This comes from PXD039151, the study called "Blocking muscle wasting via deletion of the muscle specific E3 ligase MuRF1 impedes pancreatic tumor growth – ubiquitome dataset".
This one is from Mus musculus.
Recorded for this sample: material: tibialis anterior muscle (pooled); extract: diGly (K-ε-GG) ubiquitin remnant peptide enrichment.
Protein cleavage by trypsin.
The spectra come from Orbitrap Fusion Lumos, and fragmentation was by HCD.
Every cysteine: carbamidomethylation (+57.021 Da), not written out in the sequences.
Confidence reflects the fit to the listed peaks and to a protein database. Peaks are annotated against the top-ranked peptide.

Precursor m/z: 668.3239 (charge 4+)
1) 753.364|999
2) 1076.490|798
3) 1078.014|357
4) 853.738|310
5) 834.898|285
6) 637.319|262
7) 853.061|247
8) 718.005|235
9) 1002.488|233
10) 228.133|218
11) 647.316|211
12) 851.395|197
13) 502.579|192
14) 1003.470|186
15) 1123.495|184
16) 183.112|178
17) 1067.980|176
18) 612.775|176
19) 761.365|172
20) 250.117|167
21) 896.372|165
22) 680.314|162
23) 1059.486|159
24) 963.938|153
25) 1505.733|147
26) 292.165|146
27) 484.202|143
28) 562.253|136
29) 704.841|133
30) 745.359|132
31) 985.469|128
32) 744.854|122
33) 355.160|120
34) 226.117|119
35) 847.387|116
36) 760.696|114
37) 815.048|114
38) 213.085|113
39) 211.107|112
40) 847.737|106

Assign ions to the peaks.
851.40 = y7, 647.32 = y10++, 704.84 = y11++, 1505.73 = y12, 753.36 = y12++, 502.58 = y12+++, 834.90 = y13++, 963.94 = y15++, 1076.49 = y17++, 718.01 = y17+++, 760.70 = y18+++, 815.05 = y19+++, 853.06 = y20+++, 228.13 = b2, 1002.49 = b8, 744.85 = y12-NH3++, 1067.98 = y17-NH3++, 211.11 = b2-NH3, 985.47 = b8-NH3, 680.31 = b11-H2O++, 213.09 = internal-PD, 226.12 = internal-PQ, 292.17 = internal-YK, 355.16 = internal-PQE, 484.20 = internal-PQEE, 745.36 = y12-NH3++ iso1

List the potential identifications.
1) LNYKPQEEYPDLSK(+114.04)HNNHMAK [highly likely]

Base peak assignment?
The peak at m/z 753.364 comes from y12++, that is, the last 12 residues (PDLSKHNNHMAK), charge 2+.

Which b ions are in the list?
b2 and b8.